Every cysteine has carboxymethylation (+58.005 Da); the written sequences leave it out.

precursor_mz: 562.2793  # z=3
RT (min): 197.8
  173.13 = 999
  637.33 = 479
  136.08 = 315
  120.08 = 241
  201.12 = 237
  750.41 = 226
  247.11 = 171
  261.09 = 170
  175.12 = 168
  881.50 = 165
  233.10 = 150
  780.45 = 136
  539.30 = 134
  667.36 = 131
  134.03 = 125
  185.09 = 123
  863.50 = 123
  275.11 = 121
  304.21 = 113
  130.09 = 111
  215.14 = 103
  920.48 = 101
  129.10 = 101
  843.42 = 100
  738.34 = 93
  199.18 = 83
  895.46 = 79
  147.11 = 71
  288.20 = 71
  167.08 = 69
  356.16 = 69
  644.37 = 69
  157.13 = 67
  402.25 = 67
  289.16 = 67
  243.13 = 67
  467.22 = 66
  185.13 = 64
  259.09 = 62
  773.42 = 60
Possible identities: {"SIEEACLTLQHLNR": "strong"}
Modifications: only the fixed ones | Formula: C70H117N21O25S | Calculated mass: 1683.8250 Da | Error: -5.3 ppm | Matched intensity: 35% | Bonds covered: 8 of 13 | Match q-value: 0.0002 | Neutral mass: 1683.816 Da | Residues the ladder does not order: S1-I2, E3-L7
Peak assignments: 175.12 y1, 289.16 y2, 402.25 y3, 539.30 y4, 667.36 y5, 780.45 y6, 881.50 y7, 201.12 b2, 173.13 a2
Another precursor seems to contribute: EMLIGIYER (2+), giving 261.09 b2, 467.22 y3, 637.33 y5, 750.41 y6, 863.50 y7

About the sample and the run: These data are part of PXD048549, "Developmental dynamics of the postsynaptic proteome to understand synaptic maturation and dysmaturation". Organisms in this study: Callithrix jacchus and Mus musculus. The sample: health: normal; time: adult; extract: postsynaptic density fraction. Cleavage enzyme: trypsin. Fragment spectra were generated by HCD and measured on Q Exactive HF-X.